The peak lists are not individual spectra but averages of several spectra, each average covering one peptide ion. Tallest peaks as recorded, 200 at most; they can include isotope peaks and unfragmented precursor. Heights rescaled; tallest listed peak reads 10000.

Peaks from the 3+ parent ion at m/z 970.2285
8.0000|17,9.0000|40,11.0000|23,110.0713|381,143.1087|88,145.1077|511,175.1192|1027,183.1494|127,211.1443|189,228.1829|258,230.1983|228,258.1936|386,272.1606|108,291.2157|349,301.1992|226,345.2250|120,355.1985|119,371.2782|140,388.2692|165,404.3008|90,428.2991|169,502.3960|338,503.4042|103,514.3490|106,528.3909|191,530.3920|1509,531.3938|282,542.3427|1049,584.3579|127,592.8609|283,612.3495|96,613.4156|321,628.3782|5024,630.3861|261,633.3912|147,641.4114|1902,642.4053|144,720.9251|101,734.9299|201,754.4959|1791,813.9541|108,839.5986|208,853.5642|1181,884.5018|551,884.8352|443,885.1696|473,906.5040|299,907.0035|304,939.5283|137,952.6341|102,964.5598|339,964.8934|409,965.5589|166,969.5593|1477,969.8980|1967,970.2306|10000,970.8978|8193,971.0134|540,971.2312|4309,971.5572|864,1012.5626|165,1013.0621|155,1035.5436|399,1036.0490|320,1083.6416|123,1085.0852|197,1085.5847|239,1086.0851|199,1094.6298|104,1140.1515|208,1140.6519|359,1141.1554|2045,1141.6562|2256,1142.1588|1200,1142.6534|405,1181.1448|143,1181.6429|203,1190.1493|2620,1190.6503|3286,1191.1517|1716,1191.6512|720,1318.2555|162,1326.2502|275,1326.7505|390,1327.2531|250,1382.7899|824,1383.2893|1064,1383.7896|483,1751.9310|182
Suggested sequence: (+144.10)-LK(+144.10)PLVEESVGQLSEVLRDPSVAVR, 0.99
Modifications: an iTRAQ 4-plex tag on the N-terminus and an iTRAQ 4-plex tag on K2 | Explained intensity: 57%
Ions assigned:
  145.1077 tag ion
  175.1192 y1
  183.1494 internal-PL-CO
  211.1443 internal-PL
  230.1983 a1
  258.1936 b1
  345.2250 y3
  355.1985 internal-PSVA
  502.3960 a2
  503.4042 a2 M+1
  530.3920 b2
  531.3938 b2 M+1
  592.8609 b8²⁺
  628.3782 y6
  633.3912 b9-H2O²⁺
  734.9299 b11²⁺
  839.5986 b5
  884.5018 y23³⁺
  884.8352 y23³⁺ M+1
  885.1696 y23³⁺ M+2
  906.5040 y17²⁺
  907.0035 y17²⁺ M+1
  964.5598 prec-NH3³⁺
  964.8934 prec-NH3³⁺ M+1
  970.2306 prec³⁺
  1035.5436 y19²⁺
  1036.0490 y19²⁺ M+1
  1083.6416 b17²⁺
  1085.0852 y20²⁺
  1085.5847 y20²⁺ M+1
  1086.0851 y20²⁺ M+2
  1094.6298 y10-NH3
  1141.1554 b18²⁺
  1141.6562 b18²⁺ M+1
  1142.1588 b18²⁺ M+2
  1142.6534 b18²⁺ M+3
  1190.1493 y22²⁺
  1190.6503 y22²⁺ M+1
  1191.1517 y22²⁺ M+2
  1191.6512 y22²⁺ M+3
  1318.2555 b22²⁺
  1326.2502 y23²⁺
  1326.7505 y23²⁺ M+1
  1327.2531 y23²⁺ M+2

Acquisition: The origin of the sample is Plasmodium falciparum. Peptide fragmentation: HCD.